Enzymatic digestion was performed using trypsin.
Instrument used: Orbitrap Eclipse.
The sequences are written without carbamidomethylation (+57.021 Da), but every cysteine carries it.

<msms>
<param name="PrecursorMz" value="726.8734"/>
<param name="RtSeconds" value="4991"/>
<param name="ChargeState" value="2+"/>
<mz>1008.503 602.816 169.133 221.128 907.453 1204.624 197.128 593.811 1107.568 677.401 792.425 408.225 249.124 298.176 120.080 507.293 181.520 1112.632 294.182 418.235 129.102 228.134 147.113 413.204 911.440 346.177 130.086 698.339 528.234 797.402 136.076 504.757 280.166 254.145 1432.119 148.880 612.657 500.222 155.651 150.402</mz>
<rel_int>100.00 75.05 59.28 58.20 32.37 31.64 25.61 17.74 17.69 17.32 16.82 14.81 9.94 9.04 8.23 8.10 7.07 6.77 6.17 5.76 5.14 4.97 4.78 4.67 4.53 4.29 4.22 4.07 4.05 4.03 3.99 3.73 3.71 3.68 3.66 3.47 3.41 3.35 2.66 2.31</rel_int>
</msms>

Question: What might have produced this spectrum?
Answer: TFPVTN[+0.9840]DGLVNFK - 99%

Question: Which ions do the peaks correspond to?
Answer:
ion	m/z
Imm-F	120.080
y1-H2O	129.102
y1-NH3	130.086
y1	147.113
internal PV-CO	169.133
internal PV	197.128
a2	221.128
b2	249.124
internal PVT-H2O	280.166
y2	294.182
internal PVT	298.176
b3	346.177
y3	408.225
internal PVTN[+0.9840]	413.204
y9(2+)	504.757
y4	507.293
internal PVTN[+0.9840]D	528.234
y11-H2O(2+)	593.811
y11(2+)	602.816
y6	677.401
y7	792.425
y8	907.453
y9	1008.503
y10	1107.568
y11	1204.624

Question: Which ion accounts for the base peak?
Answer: The ion y9 gives the peak at m/z 1008.503; it corresponds to the last 9 residues (TNDGLVNFK), charge 1+.

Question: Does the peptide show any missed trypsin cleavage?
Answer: There are none.

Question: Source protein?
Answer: Outer envelope pore protein 21, chloroplastic (OEP21, Q9SM57, Pisum sativum), residues 92 to 104.

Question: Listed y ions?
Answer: y1, y2, y3, y4, y6, y7, y8, y9, y10 and y11.